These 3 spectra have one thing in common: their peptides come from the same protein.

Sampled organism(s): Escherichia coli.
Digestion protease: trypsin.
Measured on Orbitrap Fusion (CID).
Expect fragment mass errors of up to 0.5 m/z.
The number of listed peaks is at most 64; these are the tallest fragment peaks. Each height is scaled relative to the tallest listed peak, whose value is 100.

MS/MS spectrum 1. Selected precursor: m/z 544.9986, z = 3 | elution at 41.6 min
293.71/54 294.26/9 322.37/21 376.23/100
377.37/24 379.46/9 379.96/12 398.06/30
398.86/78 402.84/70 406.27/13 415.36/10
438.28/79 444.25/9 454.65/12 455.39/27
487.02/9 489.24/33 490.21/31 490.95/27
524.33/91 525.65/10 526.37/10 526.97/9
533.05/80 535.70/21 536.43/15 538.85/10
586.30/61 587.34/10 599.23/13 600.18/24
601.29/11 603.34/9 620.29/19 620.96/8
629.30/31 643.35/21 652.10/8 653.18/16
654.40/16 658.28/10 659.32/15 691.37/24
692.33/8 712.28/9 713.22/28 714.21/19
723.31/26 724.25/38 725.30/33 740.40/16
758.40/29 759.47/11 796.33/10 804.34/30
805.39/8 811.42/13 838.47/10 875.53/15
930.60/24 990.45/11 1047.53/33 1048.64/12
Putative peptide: [TMT6plex]-AYGVAIADGPLK[TMT6plex]
Reliability: 99%
Other contenders: none found
Interpreted peaks: 293.71 [y3^2], 322.37 [y4^2], 376.23 [y1], 377.37 [y1 M+1], 402.84 [b6^2], 415.36 [y6^2], 438.28 [b7^2], 489.24 [y2], 524.33 [b9^2], 586.30 [y3], 587.34 [y3 M+1], 620.29 [b4], 629.30 [b11^2], 643.35 [y4], 691.37 [b5], 692.33 [b5 M+1], 740.40 [y5-H2O], 758.40 [y5], 759.47 [y5 M+1], 804.34 [b6], 805.39 [b6 M+1], 875.53 [b7], 990.45 [b8], 1047.53 [b9], 1048.64 [b9 M+1]

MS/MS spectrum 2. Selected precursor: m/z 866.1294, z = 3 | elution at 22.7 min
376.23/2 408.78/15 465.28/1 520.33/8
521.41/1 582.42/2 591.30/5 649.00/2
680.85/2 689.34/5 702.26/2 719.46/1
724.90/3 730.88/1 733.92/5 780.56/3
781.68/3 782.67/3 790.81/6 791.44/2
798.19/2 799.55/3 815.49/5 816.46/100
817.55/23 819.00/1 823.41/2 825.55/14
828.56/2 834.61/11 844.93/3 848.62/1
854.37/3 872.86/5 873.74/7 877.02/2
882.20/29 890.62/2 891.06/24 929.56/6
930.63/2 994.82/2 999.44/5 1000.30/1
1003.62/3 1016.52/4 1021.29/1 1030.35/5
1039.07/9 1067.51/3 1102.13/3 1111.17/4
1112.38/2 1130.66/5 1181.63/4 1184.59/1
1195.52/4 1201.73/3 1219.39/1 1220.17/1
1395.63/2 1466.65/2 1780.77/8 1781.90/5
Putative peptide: SQTVHFQGNPVTVANSIPQAGSK[TMT6plex]
Reliability: 99%
Other contenders: none found
Interpreted peaks: 376.23 [y1], 408.78 [y6^2], 520.33 [y3], 521.41 [y3 M+1], 591.30 [y4], 689.34 [b13-H2O^2], 724.90 [b14-H2O^2], 733.92 [b14^2], 816.46 [y6], 817.55 [y6 M+1], 825.55 [b16-H2O^2], 834.61 [b16^2], 882.20 [b17-H2O^2], 891.06 [b17^2], 929.56 [y7], 930.63 [y7 M+1], 999.44 [b9], 1000.30 [b9 M+1], 1003.62 [b19^2], 1016.52 [y8], 1039.07 [b20^2], 1067.51 [b21^2], 1102.13 [b22-H2O^2], 1111.17 [b22^2], 1130.66 [y9], 1195.52 [b11], 1201.73 [y10], 1395.63 [b13], 1780.77 [b17], 1781.90 [b17 M+1]

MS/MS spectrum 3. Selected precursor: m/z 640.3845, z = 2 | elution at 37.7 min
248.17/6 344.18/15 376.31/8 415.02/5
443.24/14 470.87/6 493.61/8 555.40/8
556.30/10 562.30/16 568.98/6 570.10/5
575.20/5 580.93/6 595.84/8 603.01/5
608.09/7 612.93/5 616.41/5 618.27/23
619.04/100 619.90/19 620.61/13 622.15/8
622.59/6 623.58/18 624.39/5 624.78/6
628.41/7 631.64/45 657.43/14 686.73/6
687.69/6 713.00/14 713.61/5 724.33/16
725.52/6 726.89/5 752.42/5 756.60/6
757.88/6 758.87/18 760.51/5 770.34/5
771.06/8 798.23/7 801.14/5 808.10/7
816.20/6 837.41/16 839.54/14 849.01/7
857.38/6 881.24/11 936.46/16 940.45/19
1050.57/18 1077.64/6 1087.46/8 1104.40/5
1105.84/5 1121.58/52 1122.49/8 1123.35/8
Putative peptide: [TMT6plex]-NVITLSTFR
Reliability: 99%
Other contenders: none found
Interpreted peaks: 344.18 [b1], 443.24 [b2], 556.30 [b3], 631.64 [precursor-H2O^2], 657.43 [b4], 724.33 [y6], 725.52 [y6 M+1], 752.42 [b5-H2O], 770.34 [b5], 837.41 [y7], 839.54 [b6-H2O], 857.38 [b6], 936.46 [y8], 940.45 [b7-H2O], 1077.64 [a8]

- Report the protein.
  Thiol peroxidase (tpx, P0A864).

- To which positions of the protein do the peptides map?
  SQTVHFQGNPVTVANSIPQAGSK (2-24), NVITLSTFR (102-110), AYGVAIADGPLK (117-128).

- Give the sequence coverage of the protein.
  Covered: 44 of 168 residues = 26%.